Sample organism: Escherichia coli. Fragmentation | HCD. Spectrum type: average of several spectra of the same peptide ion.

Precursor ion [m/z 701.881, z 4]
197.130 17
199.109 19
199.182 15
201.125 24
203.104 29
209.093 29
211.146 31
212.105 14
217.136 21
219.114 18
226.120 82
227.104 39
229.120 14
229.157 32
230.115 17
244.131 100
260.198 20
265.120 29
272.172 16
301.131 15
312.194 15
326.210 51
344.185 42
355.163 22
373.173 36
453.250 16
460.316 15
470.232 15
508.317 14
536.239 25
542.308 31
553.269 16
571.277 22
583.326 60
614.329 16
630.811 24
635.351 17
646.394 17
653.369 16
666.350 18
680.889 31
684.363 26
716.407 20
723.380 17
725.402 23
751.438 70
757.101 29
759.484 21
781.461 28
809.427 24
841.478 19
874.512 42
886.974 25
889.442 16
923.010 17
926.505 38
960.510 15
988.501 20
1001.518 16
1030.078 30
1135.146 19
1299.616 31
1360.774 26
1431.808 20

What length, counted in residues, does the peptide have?
It contains 23 residues.

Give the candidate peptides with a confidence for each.
DKEYPITIYHIAPFNKDLWSLLK
Conf.: very high, 99%

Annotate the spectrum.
[(201.125, "SL internal"), (211.146, "PI internal"), (226.120, "b2-H2O"), (227.104, "b2-NH3"), (229.120, "DL internal"), (244.131, "b2"), (260.198, "y2"), (301.131, "YH internal"), (312.194, "PIT internal"), (355.163, "b3-H2O"), (373.173, "b3"), (460.316, "y4"), (536.239, "b4"), (646.394, "y5"), (653.369, "y16³⁺"), (680.889, "y11²⁺"), (716.407, "y12²⁺"), (725.402, "PITIYH internal"), (757.101, "y19³⁺"), (759.484, "y6"), (841.478, "y14²⁺"), (874.512, "y7"), (923.010, "y15²⁺"), (960.510, "b8"), (1030.078, "y17²⁺"), (1135.146, "y19²⁺"), (1360.774, "y11"), (1431.808, "y12")]

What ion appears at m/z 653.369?
m/z 653.369 = y16³⁺; the last 16 residues (IYHIAPFNKDLWSLLK), charge 3+.